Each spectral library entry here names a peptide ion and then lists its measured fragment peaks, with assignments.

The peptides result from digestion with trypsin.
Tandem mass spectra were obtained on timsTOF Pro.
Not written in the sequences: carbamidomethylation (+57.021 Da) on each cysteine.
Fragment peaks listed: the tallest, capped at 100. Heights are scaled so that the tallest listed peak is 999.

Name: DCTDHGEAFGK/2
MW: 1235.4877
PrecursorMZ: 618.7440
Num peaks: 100
227.098 89
241.081 92
254.112 85
258.125 79
276.063 89 b2
286.102 90
310.114 136 internal-DHG
324.126 96 internal-HGE
351.196 129
351.208 80 y3
354.135 81
356.137 87
376.118 70
385.112 78
395.163 92 internal-HGEA
396.162 132
406.169 105
422.236 403 y4
430.687 92 y8²⁺
437.170 73
440.164 67
446.154 99
463.541 78
472.205 74 y9-H2O²⁺
472.715 73 y9-NH3²⁺
481.225 143 y9²⁺
481.719 79
505.175 72
512.205 120
513.184 99
530.669 86
533.189 98
534.737 104
539.113 131
540.080 93
541.208 82
544.814 81
551.105 89
551.278 188 y5
551.293 70
552.229 86 y10-H2O²⁺
553.234 114
561.164 100
561.225 327 y10²⁺
561.735 315
562.764 81
567.667 78
568.139 73
583.184 91
583.245 83
587.274 68
591.786 87
599.194 68
601.193 502
608.296 517 y6
609.732 89 precursor-H2O²⁺
610.748 72
611.230 179
622.465 72
629.199 150 b5
640.204 134
657.252 145
659.261 100
661.221 72
661.352 79
686.211 73 b6
687.220 413
699.277 108
711.227 71
725.330 77
727.348 174 y7-H2O
730.305 133
741.291 99
745.355 579 y7
764.330 69
772.240 69
774.382 70
787.949 92
798.232 67
799.381 78
804.332 80
815.252 999 b7
815.276 86
839.900 81
840.279 76
852.261 68
858.295 166 a8
860.299 175
860.380 357 y8
861.796 69
886.293 882 b8
925.417 92
930.368 73
937.441 68
943.419 78 y9-H2O
961.425 287 y9
962.446 74
1006.373 110
1033.361 215 b9
1090.382 110 b10
Estimated probability: 99%

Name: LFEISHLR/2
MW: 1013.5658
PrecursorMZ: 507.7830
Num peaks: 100
212.096 38
223.151 43
233.162 98 a2
249.117 47
249.124 40
255.369 27
261.156 164 b2
262.430 28
288.197 64 y2
296.156 61
299.186 21
312.148 32
318.183 32
338.175 50
339.176 60
340.014 45
348.192 18
353.436 19
357.716 29
363.207 31
363.736 19
368.700 79 y6-H2O²⁺
369.153 51
380.804 37
399.213 43
408.229 42 y3-NH3
408.712 25
413.645 30
421.216 30
425.259 115 y3
426.256 35
436.250 37
439.231 53
449.199 31
449.211 67
450.278 34
451.259 89 internal-ISHL
459.241 28
460.278 41
467.213 27
470.259 49
482.227 52
490.696 132
493.151 27
495.254 59
495.268 44 y4-NH3
495.286 39
498.194 26
512.288 622 y4
513.285 88
514.826 30
563.298 20
580.306 66
581.328 34
586.289 81
587.313 19
596.362 33
598.316 40
607.359 54 y5-H2O
608.342 52 y5-NH3
609.334 43
619.083 30
625.370 434 y5
626.216 31
626.731 26
627.390 73
628.533 25
635.350 25
659.372 43
674.391 39
683.322 23
688.335 33
700.386 24
702.287 22
702.385 25
717.439 27
719.388 65
724.403 29
727.377 25 b6
736.400 161 y6-H2O
737.393 310 y6-NH3
737.440 36
738.406 42
754.413 999 y6
754.439 23
756.228 32
756.430 59
757.408 38
763.831 25
765.388 29
828.456 29
844.478 21
866.471 22
868.431 25
883.458 45 y7-H2O
901.475 360 y7
902.467 22
903.944 31
904.491 27
911.475 23
Estimated probability: 99%